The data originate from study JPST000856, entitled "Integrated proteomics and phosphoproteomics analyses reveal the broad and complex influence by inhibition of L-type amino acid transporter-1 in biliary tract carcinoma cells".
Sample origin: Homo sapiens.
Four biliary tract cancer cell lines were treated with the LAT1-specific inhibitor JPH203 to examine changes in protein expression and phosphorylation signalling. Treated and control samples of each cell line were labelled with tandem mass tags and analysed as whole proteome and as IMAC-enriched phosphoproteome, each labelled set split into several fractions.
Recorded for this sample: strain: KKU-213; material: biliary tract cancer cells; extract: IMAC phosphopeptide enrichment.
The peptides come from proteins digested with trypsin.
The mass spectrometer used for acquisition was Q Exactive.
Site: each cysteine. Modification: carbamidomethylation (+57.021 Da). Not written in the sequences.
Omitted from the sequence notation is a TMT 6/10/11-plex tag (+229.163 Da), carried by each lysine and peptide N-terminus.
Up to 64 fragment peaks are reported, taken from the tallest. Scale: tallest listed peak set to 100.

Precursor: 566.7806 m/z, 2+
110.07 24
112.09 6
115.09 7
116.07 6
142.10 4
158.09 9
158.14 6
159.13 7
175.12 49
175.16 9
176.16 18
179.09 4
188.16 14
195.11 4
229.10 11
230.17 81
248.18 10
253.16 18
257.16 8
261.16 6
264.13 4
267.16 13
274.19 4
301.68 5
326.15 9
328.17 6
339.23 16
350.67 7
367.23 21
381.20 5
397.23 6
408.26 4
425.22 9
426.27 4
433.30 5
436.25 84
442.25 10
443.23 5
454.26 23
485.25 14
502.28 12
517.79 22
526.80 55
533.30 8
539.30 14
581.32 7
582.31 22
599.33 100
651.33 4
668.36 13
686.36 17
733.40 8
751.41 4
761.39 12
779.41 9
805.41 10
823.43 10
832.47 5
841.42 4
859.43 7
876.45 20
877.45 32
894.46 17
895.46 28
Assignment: HS(+79.97)PPMVR 99%
Chemical formula: C43[13C]4H79N13[15N]O14PS
Mass error: +0.3 ppm
Backbone bonds with an ion: 5 of 6
Protein match: Phosphoribosyl pyrophosphate synthase-associated protein 2 (PRPSAP2, O60256)
Protein positions: 226-232
Neutral mass: 1131.547 Da
Order not shown by the fragments: P4-M5
Fragment assignments:
110.07 24 H immonium
112.09 6 R-NH3 immonium
115.09 7 unassigned
116.07 6 unassigned
142.10 4 unassigned
158.09 9 y1-NH3
158.14 6 unassigned
159.13 7 unassigned
175.12 49 y1
175.16 9 unassigned
176.16 18 unassigned
179.09 4 unassigned
188.16 14 unassigned
195.11 4 internal PP
229.10 11 internal PM
230.17 81 tag ion
248.18 10 unassigned
253.16 18 unassigned
257.16 8 y2-NH3
261.16 6 unassigned
264.13 4 unassigned
267.16 13 unassigned
274.19 4 y2
301.68 5 unassigned
326.15 9 internal PPM
328.17 6 internal PMV
339.23 16 a1
350.67 7 unassigned
367.23 21 b1
381.20 5 b5-H3PO4++
397.23 6 unassigned
408.26 4 unassigned
425.22 9 internal PPMV
426.27 4 unassigned
433.30 5 unassigned
436.25 84 b2-H3PO4
442.25 10 unassigned
443.23 5 unassigned
454.26 23 unassigned
485.25 14 y4-NH3
502.28 12 y4
517.79 22 prec-H3PO4++
526.80 55 unassigned
533.30 8 b3-H3PO4
539.30 14 unassigned
581.32 7 unassigned
582.31 22 y5-NH3
599.33 100 y5
651.33 4 unassigned
668.36 13 y6-H3PO4
686.36 17 unassigned
733.40 8 unassigned
751.41 4 unassigned
761.39 12 b5-H3PO4
779.41 9 unassigned
805.41 10 unassigned
823.43 10 unassigned
832.47 5 unassigned
841.42 4 unassigned
859.43 7 unassigned
876.45 20 unassigned
877.45 32 unassigned
894.46 17 unassigned
895.46 28 unassigned